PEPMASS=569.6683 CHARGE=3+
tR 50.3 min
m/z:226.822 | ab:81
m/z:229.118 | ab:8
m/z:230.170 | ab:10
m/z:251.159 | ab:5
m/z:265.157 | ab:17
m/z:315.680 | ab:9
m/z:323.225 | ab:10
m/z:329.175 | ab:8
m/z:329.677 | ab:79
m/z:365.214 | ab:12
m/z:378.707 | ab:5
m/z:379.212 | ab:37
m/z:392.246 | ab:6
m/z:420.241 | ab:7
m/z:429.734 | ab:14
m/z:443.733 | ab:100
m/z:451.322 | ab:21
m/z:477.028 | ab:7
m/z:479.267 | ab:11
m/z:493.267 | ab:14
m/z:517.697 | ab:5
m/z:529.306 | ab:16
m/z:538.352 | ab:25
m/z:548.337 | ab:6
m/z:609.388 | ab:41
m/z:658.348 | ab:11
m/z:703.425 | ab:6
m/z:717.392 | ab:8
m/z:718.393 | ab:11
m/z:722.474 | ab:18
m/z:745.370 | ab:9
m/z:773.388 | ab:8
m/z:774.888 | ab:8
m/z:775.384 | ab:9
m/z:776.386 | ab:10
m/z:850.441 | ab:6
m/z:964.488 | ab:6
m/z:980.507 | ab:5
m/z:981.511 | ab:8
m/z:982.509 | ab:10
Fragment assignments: 451.322 is y1 +K(+304.21), 538.352 is y2 +S, 609.388 is y3 +A, 722.474 is y4 +I, 392.246 is b1 +(+304.21)-S, 529.306 is b2 +H, 265.157 is b2 2+, 658.348 is b3 +E, 329.677 is b3 2+, 379.212 is b4 2+ +V, 443.733 is b5 2+ +E, 493.267 is b6 2+ +V, 229.118 is internal-EV
Top hit: (+304.21)-SHEVEVIASK(+304.21)
Probability: 99%
Calculated monoisotopic mass: 1705.9860 Da
Share of listed intensity explained: 57%
Stretches of unproven order: none

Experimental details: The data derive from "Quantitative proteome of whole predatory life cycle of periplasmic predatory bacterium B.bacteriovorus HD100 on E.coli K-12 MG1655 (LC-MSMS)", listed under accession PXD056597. The sample analysed here came from Bdellovibrio bacteriovorus HD100. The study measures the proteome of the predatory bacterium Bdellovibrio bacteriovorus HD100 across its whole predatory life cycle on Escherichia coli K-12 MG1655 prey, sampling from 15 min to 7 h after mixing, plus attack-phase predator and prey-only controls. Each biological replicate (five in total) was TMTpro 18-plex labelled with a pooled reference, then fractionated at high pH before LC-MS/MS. Proteolytic enzyme: trypsin. Analysis was carried out on Orbitrap Fusion Lumos.